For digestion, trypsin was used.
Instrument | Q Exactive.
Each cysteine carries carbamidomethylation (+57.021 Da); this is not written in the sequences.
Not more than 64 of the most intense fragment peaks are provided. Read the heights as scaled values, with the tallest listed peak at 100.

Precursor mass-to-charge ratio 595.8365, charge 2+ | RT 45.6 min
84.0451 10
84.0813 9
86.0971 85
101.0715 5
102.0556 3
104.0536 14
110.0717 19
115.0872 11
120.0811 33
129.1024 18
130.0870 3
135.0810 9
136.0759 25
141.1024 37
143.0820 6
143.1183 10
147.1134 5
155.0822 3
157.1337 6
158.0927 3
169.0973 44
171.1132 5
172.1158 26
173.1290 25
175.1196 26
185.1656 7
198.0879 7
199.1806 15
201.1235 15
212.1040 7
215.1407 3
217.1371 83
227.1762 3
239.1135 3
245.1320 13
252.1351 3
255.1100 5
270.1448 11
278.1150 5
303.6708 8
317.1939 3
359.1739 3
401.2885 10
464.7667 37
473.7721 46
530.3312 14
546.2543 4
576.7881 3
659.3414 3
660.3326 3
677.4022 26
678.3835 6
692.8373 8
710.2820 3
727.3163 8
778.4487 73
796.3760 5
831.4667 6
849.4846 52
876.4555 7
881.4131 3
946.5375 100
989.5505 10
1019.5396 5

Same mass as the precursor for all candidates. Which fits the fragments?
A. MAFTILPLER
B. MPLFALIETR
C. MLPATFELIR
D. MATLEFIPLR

Choice C, MLPATFELIR.

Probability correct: 0.99
Interpreted peaks: 84.0451 [immonium E-H2O] | 86.0971 [immonium L/I] | 102.0556 [immonium E] | 104.0536 [immonium M] | 120.0811 [immonium F] | 141.1024 [int PA-CO] | 158.0927 [y1-NH3] | 169.0973 [int PA] | 175.1196 [y1] | 199.1806 [int LI-CO] | 217.1371 [a2] | 227.1762 [int LI] | 245.1320 [b2] | 252.1351 [int PAT-H2O] | 270.1448 [int PAT] | 401.2885 [y3] | 464.7667 [y8-H2O^2+] | 473.7721 [y8^2+] | 530.3312 [y4] | 546.2543 [int PATFE] | 659.3414 [int PATFEL] | 677.4022 [y5] | 778.4487 [y6] | 831.4667 [y7-H2O] | 849.4846 [y7] | 946.5375 [y8]